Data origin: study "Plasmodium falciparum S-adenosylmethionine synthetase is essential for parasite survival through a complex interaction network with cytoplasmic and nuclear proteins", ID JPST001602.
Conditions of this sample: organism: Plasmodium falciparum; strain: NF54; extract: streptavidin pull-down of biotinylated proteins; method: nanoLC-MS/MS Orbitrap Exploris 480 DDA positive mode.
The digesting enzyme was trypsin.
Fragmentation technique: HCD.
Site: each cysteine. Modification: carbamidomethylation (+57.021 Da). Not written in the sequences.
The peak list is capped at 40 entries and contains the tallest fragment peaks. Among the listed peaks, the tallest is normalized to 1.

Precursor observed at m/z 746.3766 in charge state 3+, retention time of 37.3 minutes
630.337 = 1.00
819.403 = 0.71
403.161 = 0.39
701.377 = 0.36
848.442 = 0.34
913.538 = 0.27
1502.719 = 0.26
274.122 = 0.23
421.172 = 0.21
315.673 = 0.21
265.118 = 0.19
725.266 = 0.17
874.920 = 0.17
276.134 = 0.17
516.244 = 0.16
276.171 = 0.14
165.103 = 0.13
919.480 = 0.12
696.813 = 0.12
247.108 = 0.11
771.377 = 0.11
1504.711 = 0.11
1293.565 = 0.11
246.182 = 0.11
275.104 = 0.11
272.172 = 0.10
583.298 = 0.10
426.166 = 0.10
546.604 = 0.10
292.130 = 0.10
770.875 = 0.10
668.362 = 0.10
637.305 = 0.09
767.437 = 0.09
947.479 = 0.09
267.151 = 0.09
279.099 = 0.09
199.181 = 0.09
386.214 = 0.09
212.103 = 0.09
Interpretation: ICSVFKPLDEEAFAPFNPR (90%)
Theoretical neutral mass: 2236.0987 Da
Precursor error: +4.2 ppm
Backbone bonds with an ion: 8 of 18
Fragment annotation:
630.337 = 1.00 <y5>
819.403 = 0.71 <?>
403.161 = 0.39 <?>
701.377 = 0.36 <y6>
848.442 = 0.34 <y7>
913.538 = 0.27 <?>
1502.719 = 0.26 <y13>
274.122 = 0.23 <b2>
421.172 = 0.21 <?>
315.673 = 0.21 <y5²⁺>
265.118 = 0.19 <?>
725.266 = 0.17 <?>
874.920 = 0.17 <?>
276.134 = 0.17 <?>
516.244 = 0.16 <?>
276.171 = 0.14 <?>
165.103 = 0.13 <?>
919.480 = 0.12 <y8>
696.813 = 0.12 <?>
247.108 = 0.11 <?>
771.377 = 0.11 <?>
1504.711 = 0.11 <?>
1293.565 = 0.11 <?>
246.182 = 0.11 <?>
275.104 = 0.11 <?>
272.172 = 0.10 <y2>
583.298 = 0.10 <?>
426.166 = 0.10 <?>
546.604 = 0.10 <?>
292.130 = 0.10 <?>
770.875 = 0.10 <?>
668.362 = 0.10 <?>
637.305 = 0.09 <?>
767.437 = 0.09 <?>
947.479 = 0.09 <?>
267.151 = 0.09 <?>
279.099 = 0.09 <?>
199.181 = 0.09 <?>
386.214 = 0.09 <y3>
212.103 = 0.09 <?>